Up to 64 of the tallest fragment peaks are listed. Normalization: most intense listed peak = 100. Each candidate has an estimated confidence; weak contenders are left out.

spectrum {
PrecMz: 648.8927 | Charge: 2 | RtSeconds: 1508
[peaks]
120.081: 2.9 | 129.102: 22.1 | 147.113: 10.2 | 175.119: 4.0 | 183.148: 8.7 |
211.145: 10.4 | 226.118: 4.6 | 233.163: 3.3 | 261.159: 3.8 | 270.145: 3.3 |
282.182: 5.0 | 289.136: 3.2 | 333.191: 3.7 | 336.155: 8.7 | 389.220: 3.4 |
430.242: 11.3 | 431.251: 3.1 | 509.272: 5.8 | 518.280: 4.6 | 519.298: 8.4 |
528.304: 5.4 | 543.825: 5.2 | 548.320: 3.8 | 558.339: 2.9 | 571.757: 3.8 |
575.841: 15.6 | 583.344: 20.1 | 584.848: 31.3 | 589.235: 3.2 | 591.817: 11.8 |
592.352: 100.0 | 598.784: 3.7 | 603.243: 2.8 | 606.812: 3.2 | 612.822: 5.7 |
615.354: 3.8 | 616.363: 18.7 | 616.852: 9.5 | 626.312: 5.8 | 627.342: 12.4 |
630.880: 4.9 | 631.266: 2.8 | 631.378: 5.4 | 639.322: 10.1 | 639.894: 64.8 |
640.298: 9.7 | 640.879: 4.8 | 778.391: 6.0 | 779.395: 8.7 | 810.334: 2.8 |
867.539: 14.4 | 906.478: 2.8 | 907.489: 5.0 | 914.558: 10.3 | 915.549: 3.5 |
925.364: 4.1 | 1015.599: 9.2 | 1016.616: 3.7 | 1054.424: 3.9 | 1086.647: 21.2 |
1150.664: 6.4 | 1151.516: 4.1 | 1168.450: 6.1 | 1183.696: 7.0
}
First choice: LPATSLRKPWK
Certainty: 99%
Could also be: none close
Modified residues: none; Calculated mass: 1295.7714 Da; Mass error: -0.4 ppm; Explained intensity: 57%; Backbone bonds with an ion: 9 of 10; Measured neutral mass: 1295.771 Da
Ion assignments:
| m/z | ion |
|---|---|
| 147.113 | y1 |
| 333.191 | y2 |
| 430.242 | y3 |
| 558.339 | y4 |
| 914.558 | y7 |
| 1015.599 | y8 |
| 1086.647 | y9 |
| 543.825 | y9++ |
| 1183.696 | y10 |
| 592.352 | y10++ |
| 211.145 | b2 |
| 282.182 | b3 |
| 583.344 | b6 |
| 867.539 | b8 |
| 1150.664 | b10 |
| 575.841 | b10++ |
| 129.102 | y1-H2O |
| 183.148 | a2 |
| 639.894 | parent-H2O++ |
| 270.145 | int. PAT |

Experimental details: Conditions of this sample: run type: standard. Ions fragmented via HCD. Material: synthetic peptides.